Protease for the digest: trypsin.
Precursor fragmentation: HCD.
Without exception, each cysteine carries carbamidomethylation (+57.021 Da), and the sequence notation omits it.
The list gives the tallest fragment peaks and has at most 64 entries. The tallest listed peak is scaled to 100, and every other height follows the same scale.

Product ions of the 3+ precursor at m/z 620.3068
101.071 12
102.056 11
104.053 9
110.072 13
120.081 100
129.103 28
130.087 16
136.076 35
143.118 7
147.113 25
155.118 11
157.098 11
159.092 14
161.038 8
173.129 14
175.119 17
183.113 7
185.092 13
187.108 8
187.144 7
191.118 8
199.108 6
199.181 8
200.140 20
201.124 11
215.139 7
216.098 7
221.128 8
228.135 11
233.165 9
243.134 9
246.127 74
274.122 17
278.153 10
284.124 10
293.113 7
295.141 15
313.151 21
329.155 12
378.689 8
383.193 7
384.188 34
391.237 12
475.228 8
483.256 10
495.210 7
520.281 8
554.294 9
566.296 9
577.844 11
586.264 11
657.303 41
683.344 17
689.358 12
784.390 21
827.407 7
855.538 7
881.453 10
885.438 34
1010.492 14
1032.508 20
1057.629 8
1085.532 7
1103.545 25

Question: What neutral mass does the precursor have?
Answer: The neutral mass is 1857.899 Da, from (m/z − 1.00728) × 3.

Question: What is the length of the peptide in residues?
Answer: 16 residues in total.

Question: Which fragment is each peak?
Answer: y1 +K (147.113), y2 +M (278.153), y3 +L (391.237), y4 +E (520.281), y5 +Y (683.344), y6 +T (784.390), y7 +T (885.438), y8 +F (1032.508), y9 +A (1103.545), b2 +CI (274.122), b5 +PSQ (586.264), b6 +A (657.303), b8 +VA (827.407), y1-H2O (129.103), y1-NH3 (130.087), y6-NH3++ (384.188), y9-H2O (1085.532), a2 (246.127), internal-PS-CO (157.098), internal-PS (185.092), internal-EL-CO (215.139), internal-SQ (216.098), internal-EL (243.134), internal-YE (293.113), internal-PSQ-H2O (295.141), internal-PSQ (313.151), internal-PSQAV (483.256), internal-TTYE (495.210), internal-PSQAVA (554.294), Imm-Q (101.071), Imm-E (102.056), Imm-M (104.053), Imm-F (120.081), Imm-Y (136.076)

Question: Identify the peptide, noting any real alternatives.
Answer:
- CIPSQAVAFTTYELMK (confidence 99%)

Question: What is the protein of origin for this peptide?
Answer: Solute carrier family 25 member 16 (SLC25A16, P16260), residues 311 to 326.

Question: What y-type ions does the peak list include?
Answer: y1, y2, y3, y4, y5, y6, y7, y8 and y9.

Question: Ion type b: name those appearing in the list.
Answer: b2, b5, b6 and b8.

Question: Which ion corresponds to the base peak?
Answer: mz=120.081; ion=Imm-F; description=the immonium ion of phenylalanine